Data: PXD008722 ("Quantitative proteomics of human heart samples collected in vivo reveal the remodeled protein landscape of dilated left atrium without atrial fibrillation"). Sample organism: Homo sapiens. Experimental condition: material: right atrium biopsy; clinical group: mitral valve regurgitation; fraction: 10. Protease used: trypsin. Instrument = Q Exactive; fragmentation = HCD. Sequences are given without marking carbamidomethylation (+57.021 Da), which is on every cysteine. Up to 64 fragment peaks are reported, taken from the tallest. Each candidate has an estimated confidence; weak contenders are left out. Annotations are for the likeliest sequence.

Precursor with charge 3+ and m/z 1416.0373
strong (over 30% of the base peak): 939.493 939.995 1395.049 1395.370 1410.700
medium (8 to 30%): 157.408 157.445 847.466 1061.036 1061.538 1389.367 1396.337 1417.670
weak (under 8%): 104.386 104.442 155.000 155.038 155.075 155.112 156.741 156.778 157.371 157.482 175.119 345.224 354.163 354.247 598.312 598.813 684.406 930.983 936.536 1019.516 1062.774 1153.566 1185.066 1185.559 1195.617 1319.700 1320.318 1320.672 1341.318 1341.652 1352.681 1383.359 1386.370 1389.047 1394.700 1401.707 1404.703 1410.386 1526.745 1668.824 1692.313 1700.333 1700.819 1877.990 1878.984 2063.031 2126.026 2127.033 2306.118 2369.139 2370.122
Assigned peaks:
175.12: y(1)
345.22: y(3)
684.41: y(6)
847.47: y(7)
1019.52: y(9)
1319.70: y(12)
2126.03: y(19)
1185.07: y(22)(2+)
936.54: b(8)
1195.62: b(11)
598.31: b(11)(2+)
1877.99: b(18)
939.49: b(18)(2+)
1061.04: b(21)(2+)
1700.33: b(33)(2+)
930.98: b(18)-NH3(2+)
1394.70: p-CH4SO(3+)
598.81: b(11)(2+) 13C
940.00: b(18)(2+) 13C
1061.54: b(21)(2+) 13C
1878.98: b(18) 13C
2127.03: y(19) 13C
Interpretation: KPRPTRAEGSDVANAVLDGADCIM(ox)LSGETAKGDYPLEAVR - fairly high
Mods: oxidation on M24 | Calculated mass: 4245.0794 Da | Mass error: +2.5 ppm | Matched intensity: 37% | Backbone bonds with an ion: 10 of 39 | Source protein: Pyruvate kinase PKM (PKM, P14618) | Organism: Homo sapiens | Order taken from the database: K1-E8, G9-D11, V12-D18, G19-D21, C22-E28, T29-K31, G32-D33, P35-E37, A38-V39